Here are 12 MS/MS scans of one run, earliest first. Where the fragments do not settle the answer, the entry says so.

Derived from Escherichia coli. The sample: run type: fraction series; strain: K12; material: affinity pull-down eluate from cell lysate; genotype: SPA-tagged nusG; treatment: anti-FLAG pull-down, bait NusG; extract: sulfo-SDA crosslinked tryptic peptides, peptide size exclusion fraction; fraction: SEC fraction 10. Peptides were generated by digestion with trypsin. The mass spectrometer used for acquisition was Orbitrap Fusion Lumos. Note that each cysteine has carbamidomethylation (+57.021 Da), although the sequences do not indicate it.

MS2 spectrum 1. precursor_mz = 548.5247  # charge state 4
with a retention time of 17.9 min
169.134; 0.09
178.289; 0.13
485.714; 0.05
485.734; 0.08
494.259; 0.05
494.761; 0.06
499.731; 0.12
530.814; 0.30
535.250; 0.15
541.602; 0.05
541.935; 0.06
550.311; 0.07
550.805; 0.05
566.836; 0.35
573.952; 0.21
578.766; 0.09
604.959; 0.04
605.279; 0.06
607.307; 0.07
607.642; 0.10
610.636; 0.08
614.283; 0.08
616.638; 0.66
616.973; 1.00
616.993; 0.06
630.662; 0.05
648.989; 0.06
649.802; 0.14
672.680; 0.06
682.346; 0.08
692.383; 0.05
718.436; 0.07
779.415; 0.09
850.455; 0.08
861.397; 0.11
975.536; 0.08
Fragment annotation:
- 616.97: b(20)+++ 13C
- 616.64: b(20)+++
- 573.95: b(19)+++
- 535.25: b(12)++
- 649.80: b(15)++
- 499.73: b(11)++
- 861.40: b(10)
- 578.77: b(13)++
- 614.28: b(14)++
- 550.31: PARPQ internal
- 648.99: b(21)+++
- 605.28: b(8)-H2O
- 541.94: b(18)+++ 13C
- 541.60: b(18)+++
Candidate peptides:
  GAAGGHTATHHASAAPARPQPVE | highly likely
Molecular formula: C92H143N33O30
Share of listed intensity explained: 58%
Organism: Escherichia coli

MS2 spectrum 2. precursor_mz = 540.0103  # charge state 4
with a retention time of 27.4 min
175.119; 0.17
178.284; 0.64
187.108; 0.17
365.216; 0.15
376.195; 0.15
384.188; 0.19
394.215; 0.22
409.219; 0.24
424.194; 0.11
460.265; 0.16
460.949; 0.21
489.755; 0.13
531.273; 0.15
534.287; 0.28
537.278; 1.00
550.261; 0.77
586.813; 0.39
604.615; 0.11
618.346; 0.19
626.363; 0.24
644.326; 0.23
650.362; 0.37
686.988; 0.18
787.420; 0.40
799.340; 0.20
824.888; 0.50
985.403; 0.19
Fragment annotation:
- 537.28: y(4)
- 787.42: y(6)
- 586.81: y(10)++
- 650.36: y(5)
- 409.22: b(4)
- 644.33: y(11)++
- 394.22: y(6)++
- 799.34: b(7)
- 985.40: b(9)
- 187.11: VS internal
- 175.12: y(1)
- 424.19: SAQH internal
Candidate peptides:
  VATHCTEADVSAQHIQYAR | highly likely
Molecular formula: C90H141N29O31S
Share of listed intensity explained: 48%
Organism: Escherichia coli

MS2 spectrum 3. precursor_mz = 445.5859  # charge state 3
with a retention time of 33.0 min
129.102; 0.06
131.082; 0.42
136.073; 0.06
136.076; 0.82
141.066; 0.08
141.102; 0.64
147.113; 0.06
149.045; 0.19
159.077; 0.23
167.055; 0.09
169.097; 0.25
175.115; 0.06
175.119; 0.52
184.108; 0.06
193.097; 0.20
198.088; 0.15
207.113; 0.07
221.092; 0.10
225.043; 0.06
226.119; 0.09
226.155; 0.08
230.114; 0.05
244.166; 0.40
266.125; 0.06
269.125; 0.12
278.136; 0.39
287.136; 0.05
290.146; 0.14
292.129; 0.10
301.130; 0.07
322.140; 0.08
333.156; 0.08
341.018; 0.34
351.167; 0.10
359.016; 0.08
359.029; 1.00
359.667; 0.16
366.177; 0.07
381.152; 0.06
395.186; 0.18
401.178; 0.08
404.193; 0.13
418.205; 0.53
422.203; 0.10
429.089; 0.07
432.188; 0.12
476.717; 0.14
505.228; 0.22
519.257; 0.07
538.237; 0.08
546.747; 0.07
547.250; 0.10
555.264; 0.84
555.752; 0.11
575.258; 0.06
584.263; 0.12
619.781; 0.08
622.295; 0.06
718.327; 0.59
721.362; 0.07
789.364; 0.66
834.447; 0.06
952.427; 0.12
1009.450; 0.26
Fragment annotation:
- 131.08: a(2)
- 244.17: y(2)
- 159.08: b(2)
- 226.16: y(2)-H2O
- 141.07: b(2)-H2O
- 147.11: y(1)
- 129.10: y(1)-H2O
Candidate peptides:
  SADAAGVHAVIVPK | about even

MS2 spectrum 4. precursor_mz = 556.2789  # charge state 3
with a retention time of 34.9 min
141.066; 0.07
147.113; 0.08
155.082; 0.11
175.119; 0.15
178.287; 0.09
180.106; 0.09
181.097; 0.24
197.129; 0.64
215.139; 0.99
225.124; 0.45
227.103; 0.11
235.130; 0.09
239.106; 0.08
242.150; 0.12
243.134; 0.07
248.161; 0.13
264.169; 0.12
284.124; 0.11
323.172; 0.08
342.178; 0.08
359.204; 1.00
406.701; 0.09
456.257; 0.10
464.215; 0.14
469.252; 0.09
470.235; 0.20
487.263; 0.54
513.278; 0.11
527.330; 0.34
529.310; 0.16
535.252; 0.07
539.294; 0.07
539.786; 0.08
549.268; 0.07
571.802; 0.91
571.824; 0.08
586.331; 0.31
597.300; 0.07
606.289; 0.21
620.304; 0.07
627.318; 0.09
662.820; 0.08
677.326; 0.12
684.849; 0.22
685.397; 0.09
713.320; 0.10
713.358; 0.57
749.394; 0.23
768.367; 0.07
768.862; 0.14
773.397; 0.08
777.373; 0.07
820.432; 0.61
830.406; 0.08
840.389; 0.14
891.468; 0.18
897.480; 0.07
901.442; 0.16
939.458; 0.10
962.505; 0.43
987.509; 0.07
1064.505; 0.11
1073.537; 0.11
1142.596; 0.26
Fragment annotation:
- 225.12: b(2)-NH3
- 768.86: y(13)-NH3++
- 248.16: y(2)
- 242.15: b(2)
- 662.82: y(11)++
- 539.79: y(9)++
- 147.11: y(1)
- 777.37: y(13)++
- 597.30: y(10)++
- 768.37: y(13)-H2O++
Candidate peptides:
  IQTMDNQADRFVTK | highly likely
Molecular formula: C70H115N21O24S
Share of listed intensity explained: 10%
Organism: Escherichia coli

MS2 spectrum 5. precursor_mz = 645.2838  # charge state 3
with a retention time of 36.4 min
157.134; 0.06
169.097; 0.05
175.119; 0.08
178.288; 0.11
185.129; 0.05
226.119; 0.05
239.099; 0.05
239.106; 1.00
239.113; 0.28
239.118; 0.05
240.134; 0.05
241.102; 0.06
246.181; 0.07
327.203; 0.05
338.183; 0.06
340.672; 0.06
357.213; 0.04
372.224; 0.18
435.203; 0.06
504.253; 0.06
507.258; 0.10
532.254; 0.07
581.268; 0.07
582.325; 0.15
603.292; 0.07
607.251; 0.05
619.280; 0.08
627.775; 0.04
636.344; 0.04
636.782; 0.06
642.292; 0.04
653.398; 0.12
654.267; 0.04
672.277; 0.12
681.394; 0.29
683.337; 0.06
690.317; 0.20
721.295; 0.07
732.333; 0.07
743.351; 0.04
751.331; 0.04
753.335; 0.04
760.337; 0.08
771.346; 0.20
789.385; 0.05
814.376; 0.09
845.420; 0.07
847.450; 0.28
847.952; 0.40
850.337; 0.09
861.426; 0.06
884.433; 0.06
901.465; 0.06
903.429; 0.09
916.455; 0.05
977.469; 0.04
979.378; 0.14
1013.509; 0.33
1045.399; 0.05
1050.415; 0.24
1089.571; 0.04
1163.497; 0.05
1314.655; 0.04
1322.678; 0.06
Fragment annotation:
- 1050.42: y(9)
- 771.35: b(7)
- 979.38: y(8)
- 672.28: b(6)
- 850.34: y(7)
- 175.12: y(1)
- 721.30: y(6)
- 884.43: b(8)
- 338.18: b(3)
- 435.20: y(3)
- 1163.50: y(10)
- 607.25: y(5)
- 743.35: a(7)
- 753.34: b(7)-H2O
- 654.27: b(6)-H2O
Candidate peptides:
  HSLSSCVIAEENGDMER | almost certain
Molecular formula: C76H124N24O31S2
Share of listed intensity explained: 20%
Organism: Escherichia coli

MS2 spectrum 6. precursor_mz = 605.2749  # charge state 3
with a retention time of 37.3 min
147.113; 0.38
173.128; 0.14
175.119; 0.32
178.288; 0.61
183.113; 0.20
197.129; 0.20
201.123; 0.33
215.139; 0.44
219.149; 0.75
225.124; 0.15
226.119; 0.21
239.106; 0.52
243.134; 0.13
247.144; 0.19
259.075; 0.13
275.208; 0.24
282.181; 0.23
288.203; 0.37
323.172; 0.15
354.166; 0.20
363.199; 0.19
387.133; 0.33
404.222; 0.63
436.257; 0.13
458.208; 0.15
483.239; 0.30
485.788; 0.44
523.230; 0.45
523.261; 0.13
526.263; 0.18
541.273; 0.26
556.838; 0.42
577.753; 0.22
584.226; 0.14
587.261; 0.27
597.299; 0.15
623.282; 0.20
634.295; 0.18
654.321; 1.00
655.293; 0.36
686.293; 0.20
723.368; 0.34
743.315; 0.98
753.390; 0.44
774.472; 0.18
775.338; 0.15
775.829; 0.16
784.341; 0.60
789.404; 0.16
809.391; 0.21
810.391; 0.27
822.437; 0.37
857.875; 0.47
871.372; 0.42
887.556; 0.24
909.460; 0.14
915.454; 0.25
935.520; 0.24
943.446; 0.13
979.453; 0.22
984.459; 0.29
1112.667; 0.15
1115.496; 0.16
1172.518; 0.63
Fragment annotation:
- 743.32: y(6)
- 219.15: a(2)
- 1172.52: y(10)
- 784.34: y(14)++
- 857.88: y(15)++
- 523.23: y(4)
- 871.37: y(7)
- 655.29: y(11)++
- 175.12: y(1)
- 984.46: y(8)
- 915.45: a(9)
- 577.75: y(10)-H2O++
- 686.29: y(5)
- 247.14: b(2)
- 363.20: y(3)
- 775.83: y(14)-NH3++
- 1115.50: y(9)
- 775.34: y(14)-H2O++
- 943.45: b(9)
Candidate peptides:
  VFGNSHGMLQGYCSTR | almost certain
Molecular formula: C76H116N24O24S2
Share of listed intensity explained: 36%
Organism: Escherichia coli

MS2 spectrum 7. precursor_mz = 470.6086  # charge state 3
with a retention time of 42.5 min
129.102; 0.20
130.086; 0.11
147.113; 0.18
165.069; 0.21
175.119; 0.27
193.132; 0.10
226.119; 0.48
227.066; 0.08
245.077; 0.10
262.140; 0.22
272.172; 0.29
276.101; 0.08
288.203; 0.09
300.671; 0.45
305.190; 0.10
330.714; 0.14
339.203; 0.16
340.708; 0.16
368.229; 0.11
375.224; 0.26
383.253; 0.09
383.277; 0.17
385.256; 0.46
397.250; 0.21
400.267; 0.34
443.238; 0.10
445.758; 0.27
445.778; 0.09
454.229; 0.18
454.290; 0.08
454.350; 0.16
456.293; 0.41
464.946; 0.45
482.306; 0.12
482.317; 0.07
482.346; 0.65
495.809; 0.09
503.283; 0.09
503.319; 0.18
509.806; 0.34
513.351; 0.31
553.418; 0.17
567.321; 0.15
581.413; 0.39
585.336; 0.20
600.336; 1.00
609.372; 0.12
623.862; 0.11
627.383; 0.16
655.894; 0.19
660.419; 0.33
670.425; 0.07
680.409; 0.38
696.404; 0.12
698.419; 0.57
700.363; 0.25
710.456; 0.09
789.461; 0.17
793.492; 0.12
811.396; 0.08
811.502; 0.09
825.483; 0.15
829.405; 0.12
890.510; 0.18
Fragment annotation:
- 482.35: b(4)
- 385.26: y(3)
- 456.29: y(4)
- 581.41: b(5)
- 175.12: y(1)
- 700.36: y(6)
- 585.34: y(5)
- 383.28: b(3)
- 553.42: a(5)
- 454.35: a(4)
- 567.32: y(5)-H2O
- 825.48: b(7)
- 829.41: y(7)
- 368.23: y(3)-NH3
- 193.13: y(3)++
- 710.46: b(6)
- 288.20: y(2)
- 811.40: y(7)-H2O
Candidate peptides:
  RILVVEDEAPIR | almost certain
Molecular formula: C62H108N18O19
Share of listed intensity explained: 29%
Organism: Escherichia coli

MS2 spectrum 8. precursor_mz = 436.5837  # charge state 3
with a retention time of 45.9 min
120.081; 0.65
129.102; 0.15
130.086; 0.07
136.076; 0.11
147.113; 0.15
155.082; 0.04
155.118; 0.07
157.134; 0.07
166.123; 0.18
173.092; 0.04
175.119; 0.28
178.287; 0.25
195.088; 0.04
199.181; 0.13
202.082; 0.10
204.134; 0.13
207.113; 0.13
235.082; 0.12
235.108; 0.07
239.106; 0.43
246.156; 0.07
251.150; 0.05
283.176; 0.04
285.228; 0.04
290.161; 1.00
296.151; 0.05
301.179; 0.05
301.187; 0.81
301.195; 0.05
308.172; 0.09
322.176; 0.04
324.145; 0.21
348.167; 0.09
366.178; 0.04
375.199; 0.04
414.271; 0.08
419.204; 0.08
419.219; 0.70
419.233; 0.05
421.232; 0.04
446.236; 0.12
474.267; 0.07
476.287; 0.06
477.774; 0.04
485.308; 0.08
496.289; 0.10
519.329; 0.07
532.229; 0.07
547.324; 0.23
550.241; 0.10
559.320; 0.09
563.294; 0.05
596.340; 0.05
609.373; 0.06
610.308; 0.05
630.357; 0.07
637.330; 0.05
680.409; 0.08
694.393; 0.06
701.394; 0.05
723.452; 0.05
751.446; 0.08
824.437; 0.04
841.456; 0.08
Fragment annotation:
- 301.19: y(3)
- 120.08: immonium F
- 547.32: b(5)
- 129.10: y(1)-H2O
- 147.11: y(1)
- 204.13: y(2)
- 136.08: immonium Y
- 485.31: y(5)
- 414.27: y(4)
- 130.09: y(1)-NH3
- 519.33: a(5)
- 694.39: b(6)
- 476.29: b(4)
- 596.34: y(6)-H2O
- 283.18: y(3)-H2O
Candidate peptides:
  KLYAAFEALPGK | almost certain
Molecular formula: C63H98N14O16
Share of listed intensity explained: 32%
Organism: Escherichia coli

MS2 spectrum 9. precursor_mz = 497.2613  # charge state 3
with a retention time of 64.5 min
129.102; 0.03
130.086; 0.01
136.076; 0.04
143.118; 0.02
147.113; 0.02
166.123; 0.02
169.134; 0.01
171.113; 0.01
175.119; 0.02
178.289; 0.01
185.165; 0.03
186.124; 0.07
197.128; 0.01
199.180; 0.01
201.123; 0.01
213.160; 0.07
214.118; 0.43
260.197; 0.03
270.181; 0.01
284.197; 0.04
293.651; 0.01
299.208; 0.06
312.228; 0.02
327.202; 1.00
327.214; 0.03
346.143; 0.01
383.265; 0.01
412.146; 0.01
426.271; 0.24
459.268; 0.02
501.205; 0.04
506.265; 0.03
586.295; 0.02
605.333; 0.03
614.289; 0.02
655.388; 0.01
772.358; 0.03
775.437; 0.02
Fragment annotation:
- 501.21: b(4)
- 605.33: y(5)
- 772.36: b(7)
- 260.20: y(2)
- 129.10: y(1)-H2O
- 506.27: y(4)
- 614.29: b(5)
- 775.44: y(7)
- 147.11: y(1)
- 586.30: a(5)
- 130.09: y(1)-NH3
Candidate peptides:
  DDRNITGIVMDLK | highly likely
Molecular formula: C62H108N18O22S
Share of listed intensity explained: 11%
Organism: Escherichia coli

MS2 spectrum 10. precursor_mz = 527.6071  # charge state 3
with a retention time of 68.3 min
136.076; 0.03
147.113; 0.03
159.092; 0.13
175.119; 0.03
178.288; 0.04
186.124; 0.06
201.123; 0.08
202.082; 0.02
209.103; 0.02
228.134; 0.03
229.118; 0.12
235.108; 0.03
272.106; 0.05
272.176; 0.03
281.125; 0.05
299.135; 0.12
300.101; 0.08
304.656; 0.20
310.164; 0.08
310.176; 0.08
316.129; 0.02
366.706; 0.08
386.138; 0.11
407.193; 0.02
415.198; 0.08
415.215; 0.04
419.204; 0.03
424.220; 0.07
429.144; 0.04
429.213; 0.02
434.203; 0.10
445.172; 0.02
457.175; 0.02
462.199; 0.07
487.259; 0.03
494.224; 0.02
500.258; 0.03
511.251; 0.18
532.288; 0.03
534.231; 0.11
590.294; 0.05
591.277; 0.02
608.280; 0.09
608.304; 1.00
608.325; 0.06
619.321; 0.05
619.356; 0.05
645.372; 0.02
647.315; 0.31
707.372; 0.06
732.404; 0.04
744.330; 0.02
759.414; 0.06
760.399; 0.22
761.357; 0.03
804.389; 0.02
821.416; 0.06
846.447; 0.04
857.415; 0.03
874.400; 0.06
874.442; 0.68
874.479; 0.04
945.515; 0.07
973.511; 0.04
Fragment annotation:
- 608.30: y(5)
- 874.44: b(7)
- 647.32: b(5)
- 760.40: b(6)
- 304.66: y(5)++
- 511.25: y(4)
- 299.14: PSN internal
- 229.12: DL internal
- 534.23: b(4)
- 310.18: y(2)
- 201.12: DL-CO internal
- 945.52: a(8)
- 462.20: PSNY internal
- 424.22: y(3)
- 821.42: y(7)
- 707.37: y(6)
- 590.29: y(5)-H2O
- 619.32: a(5)
- 281.13: PSN-H2O internal
- 732.40: a(6)
- 973.51: b(8)
- 846.45: a(7)
- 857.42: b(7)-NH3
- 532.29: FRDL internal
- 419.20: b(3)
- 228.13: LN internal
- 147.11: y(1)
- 136.08: immonium Y
- 487.26: b(8)++
- 235.11: a(2)
- 591.28: y(5)-NH3
- 202.08: SN internal
- 407.19: y(3)-NH3
- 804.39: y(7)-NH3
- 494.22: y(4)-NH3
- 429.21: b(7)-NH3++
Candidate peptides:
  DFRDLLNVPSNYK | almost certain
Molecular formula: C71H109N19O22
Share of listed intensity explained: 73%
Organism: Escherichia coli

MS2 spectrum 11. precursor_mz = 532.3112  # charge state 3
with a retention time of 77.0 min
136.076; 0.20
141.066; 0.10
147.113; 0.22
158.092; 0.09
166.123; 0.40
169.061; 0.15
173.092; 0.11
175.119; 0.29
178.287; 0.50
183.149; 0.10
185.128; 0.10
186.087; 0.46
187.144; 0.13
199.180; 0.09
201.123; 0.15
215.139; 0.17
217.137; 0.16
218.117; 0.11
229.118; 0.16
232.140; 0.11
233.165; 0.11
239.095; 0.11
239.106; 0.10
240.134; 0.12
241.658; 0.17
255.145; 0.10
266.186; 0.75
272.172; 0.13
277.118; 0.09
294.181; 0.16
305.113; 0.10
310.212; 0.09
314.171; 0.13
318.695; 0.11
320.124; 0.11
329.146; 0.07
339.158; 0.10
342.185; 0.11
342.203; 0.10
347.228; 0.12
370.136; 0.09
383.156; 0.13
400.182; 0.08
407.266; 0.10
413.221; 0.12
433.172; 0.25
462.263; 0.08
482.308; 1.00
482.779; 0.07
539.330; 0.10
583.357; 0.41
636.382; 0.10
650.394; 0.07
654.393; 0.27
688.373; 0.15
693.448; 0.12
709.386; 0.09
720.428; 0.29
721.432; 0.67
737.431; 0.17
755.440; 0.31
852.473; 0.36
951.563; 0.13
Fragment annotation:
- 482.31: y(4)
- 186.09: b(2)
- 583.36: y(5)
- 755.44: y(7)
- 175.12: y(1)
- 654.39: y(6)
- 241.66: y(4)++
- 737.43: y(7)-H2O
- 169.06: b(2)-NH3
- 272.17: y(2)
- 383.16: b(4)-NH3
- 951.56: y(9)-H2O
- 318.70: y(6)-H2O++
- 255.15: y(2)-NH3
- 636.38: y(6)-H2O
- 342.20: DIL internal
- 158.09: a(2)
- 709.39: b(7)-H2O
- 400.18: b(4)
- 329.15: NVD internal
Candidate peptides:
  ANVDILTLTATPIPR | almost certain
Molecular formula: C71H123N19O22
Share of listed intensity explained: 37%
Organism: Escherichia coli

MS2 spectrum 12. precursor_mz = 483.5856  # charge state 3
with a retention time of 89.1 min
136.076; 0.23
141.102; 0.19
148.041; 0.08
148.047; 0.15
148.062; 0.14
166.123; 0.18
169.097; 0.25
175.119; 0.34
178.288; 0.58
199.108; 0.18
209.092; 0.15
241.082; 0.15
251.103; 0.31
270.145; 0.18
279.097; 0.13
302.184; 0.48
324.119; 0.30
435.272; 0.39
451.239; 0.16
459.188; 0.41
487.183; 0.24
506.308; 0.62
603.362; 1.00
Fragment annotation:
- 603.36: y(5)
- 506.31: y(4)
- 302.18: y(5)++
- 435.27: y(3)
- 175.12: y(1)
- 251.10: DY-CO internal
- 324.12: b(3)-H2O
- 169.10: PA internal
- 487.18: b(4)-H2O
- 136.08: immonium Y
- 141.10: PA-CO internal
- 199.11: a(2)
- 209.09: b(2)-H2O
- 279.10: DY internal
Candidate peptides:
  EPDYLDIPAFLR | highly likely
Molecular formula: C68H101N15O20
Share of listed intensity explained: 70%
Organism: Escherichia coli